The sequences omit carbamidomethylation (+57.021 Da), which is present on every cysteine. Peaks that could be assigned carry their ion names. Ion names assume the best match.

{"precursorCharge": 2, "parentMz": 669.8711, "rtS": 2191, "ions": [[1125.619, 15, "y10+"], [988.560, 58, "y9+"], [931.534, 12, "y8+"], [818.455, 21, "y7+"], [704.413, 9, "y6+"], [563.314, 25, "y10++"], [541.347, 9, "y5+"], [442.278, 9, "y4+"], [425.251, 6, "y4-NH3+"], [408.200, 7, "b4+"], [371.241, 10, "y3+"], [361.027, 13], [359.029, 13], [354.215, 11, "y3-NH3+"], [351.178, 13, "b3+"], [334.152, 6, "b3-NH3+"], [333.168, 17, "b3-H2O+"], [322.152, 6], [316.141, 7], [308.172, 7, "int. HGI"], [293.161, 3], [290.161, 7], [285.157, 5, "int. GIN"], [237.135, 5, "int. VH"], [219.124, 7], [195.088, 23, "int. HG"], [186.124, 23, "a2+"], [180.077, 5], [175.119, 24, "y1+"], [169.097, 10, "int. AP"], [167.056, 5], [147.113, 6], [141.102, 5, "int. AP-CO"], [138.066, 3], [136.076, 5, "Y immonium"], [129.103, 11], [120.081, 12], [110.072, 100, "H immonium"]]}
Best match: NVHGINYVAPVR
Assignment confidence: firm
Other possibilities: none in contention
Modifications: none
Monoisotopic mass: 1337.7204 Da
Precursor error: +5.4 ppm
Bonds covered: 9 of 11
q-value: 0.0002
Measured neutral mass: 1337.728 Da

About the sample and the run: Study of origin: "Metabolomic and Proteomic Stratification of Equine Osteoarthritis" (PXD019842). Sample species: Equus caballus. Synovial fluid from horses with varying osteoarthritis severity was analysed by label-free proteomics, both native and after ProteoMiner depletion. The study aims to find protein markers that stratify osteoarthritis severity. Sample conditions: material: synovial fluid; extract: ProteoMiner depleted. The sample was digested using trypsin. The instrument in this experiment was Q Exactive.